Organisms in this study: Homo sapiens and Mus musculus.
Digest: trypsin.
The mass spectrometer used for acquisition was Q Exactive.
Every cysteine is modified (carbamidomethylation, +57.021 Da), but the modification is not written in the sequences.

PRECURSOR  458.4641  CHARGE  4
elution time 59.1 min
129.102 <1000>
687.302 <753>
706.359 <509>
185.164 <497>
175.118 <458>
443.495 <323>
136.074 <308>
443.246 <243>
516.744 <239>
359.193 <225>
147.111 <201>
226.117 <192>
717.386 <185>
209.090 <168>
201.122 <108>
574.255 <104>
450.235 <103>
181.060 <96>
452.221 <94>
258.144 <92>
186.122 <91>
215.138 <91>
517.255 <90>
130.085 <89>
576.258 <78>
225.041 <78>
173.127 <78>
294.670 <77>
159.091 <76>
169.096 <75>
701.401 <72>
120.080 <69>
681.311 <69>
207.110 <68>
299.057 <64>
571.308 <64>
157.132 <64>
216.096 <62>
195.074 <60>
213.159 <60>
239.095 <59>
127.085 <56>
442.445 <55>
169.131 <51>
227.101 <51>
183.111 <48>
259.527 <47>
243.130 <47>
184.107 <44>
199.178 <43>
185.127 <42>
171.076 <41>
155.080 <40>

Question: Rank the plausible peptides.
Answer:
  SQNKPEDEADEWARR	confident, 99%

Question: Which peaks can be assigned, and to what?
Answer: 159.091 imm. W; 175.118 y1+; 216.096 b2+; 294.670 y4++; 359.193 y5++; 452.221 y7++; 516.744 y8++; 571.308 y4-NH3+; 574.255 y9++; 687.302 y11++

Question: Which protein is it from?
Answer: LIM domain-binding protein 3 (LDB3, O75112, Homo sapiens), residues 252 to 266.

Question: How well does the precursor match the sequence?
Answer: Error in ppm: -1.1 (calculated m/z 458.4646).

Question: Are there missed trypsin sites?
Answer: Missed cleavage count: 1; located after R14.

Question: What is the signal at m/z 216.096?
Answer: The signal at m/z 216.096 corresponds to b2+, namely the first 2 residues (SQ), charge 1+.